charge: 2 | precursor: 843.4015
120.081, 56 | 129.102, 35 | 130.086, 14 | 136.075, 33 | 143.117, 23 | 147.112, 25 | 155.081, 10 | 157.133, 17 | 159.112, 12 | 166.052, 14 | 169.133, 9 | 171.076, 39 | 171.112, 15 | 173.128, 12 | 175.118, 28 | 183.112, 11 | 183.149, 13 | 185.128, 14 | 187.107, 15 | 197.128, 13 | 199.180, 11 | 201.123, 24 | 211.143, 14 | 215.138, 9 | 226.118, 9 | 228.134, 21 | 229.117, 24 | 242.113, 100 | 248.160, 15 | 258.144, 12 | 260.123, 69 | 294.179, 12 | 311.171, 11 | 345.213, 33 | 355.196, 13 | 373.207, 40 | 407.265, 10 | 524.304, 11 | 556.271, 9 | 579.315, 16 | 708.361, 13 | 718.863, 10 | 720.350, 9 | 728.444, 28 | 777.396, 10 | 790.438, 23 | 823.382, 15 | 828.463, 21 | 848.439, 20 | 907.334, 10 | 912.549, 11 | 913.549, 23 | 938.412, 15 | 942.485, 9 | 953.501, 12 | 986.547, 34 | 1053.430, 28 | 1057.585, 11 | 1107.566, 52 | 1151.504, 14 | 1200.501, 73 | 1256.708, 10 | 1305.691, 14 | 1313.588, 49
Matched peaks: 120.081 is imm F, 129.102 is y1-H2O+, 130.086 is y1-NH3+, 147.112 is y1+, 157.133 is int(AI-CO), 171.076 is b2-H2O+, 185.128 is int(AI), 201.123 is int(DL-CO), 229.117 is int(DL), 242.113 is b3-H2O+, 260.123 is b3+, 294.179 is y2+, 345.213 is a4+, 355.196 is b4-H2O+, 373.207 is b4+, 407.265 is y3+, 579.315 is y5+, 708.361 is y6+, 823.382 is y7+, 938.412 is y8+, 1053.430 is y9+, 1200.501 is y10+, 1313.588 is y11+
Suggested sequence: STAIIFDDDEGDLFK
Confidence: 99%
Elemental formula: C75H112N16O28; Monoisotopic mass: 1684.7832 Da; Precursor error: +3.1 ppm; Bond coverage: 11 of 14; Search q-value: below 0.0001; From protein: WASH complex subunit 2 (Washc2, Q6PGL7); Protein's organism: Mus musculus; Neutral mass: 1684.788 Da

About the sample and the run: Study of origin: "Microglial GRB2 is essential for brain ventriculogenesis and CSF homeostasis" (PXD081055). The sample originates from Mus musculus. Experimental condition: material: whole brain; genotype: microglia-specific Grb2 knockout (Cx3cr1-Cre Grb2 fl/fl); health: hydrocephalus. Proteins were digested with trypsin. Spectra were acquired by HCD fragmentation; the instrument was Q Exactive Plus.